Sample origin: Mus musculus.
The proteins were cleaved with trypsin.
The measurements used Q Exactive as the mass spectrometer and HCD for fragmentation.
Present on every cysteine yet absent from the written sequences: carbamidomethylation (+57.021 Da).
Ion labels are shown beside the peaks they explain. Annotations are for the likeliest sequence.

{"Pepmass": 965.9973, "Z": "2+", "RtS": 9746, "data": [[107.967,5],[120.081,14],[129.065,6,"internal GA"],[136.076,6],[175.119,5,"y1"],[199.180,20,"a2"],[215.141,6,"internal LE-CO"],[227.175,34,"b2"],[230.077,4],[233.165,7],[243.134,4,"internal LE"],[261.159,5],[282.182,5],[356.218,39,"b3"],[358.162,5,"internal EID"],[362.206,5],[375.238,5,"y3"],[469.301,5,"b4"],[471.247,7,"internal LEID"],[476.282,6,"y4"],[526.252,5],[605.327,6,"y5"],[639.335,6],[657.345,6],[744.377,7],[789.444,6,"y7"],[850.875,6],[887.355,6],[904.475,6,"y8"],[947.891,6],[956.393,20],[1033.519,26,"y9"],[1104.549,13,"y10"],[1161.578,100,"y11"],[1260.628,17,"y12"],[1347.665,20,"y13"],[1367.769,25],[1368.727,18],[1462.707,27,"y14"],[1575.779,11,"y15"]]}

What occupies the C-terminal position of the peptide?
R = arginine.

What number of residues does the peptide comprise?
Number of residues: 18.

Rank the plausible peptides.
LLEIDSVGAEDALETSLR
Estimated confidence: 0.90

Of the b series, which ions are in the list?
b2, b3 and b4.